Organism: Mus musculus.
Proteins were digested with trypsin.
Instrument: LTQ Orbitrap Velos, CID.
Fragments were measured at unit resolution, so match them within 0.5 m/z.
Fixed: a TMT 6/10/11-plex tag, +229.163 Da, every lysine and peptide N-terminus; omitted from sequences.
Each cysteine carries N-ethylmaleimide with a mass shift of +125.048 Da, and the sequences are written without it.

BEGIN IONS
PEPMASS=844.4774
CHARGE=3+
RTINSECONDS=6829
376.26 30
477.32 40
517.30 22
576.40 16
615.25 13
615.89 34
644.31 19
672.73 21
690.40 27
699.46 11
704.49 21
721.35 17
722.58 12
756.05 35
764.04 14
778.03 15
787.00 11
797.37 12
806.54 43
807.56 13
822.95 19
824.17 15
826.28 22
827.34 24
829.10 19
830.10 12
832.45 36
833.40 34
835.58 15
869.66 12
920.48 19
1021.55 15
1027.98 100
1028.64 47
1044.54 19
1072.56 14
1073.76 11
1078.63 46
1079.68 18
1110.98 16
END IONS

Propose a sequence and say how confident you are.
TSVPVSSYFSLLTSEQVTK (confidence 99%)

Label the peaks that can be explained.
  376.26 y1
  477.32 y2
  517.30 b3
  576.40 y3
  690.40 b11-H2O++
  699.46 b11++
  704.49 y4
  756.05 b12++
  806.54 b13++
  822.95 y12++
  920.48 y6
  1021.55 y7
  1027.98 b17++
  1078.63 b18++

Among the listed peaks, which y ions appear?
y1, y2, y3, y4, y6, y7 and y12.

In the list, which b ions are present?
b3, b11, b12, b13, b17 and b18.

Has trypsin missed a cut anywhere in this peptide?
It has none.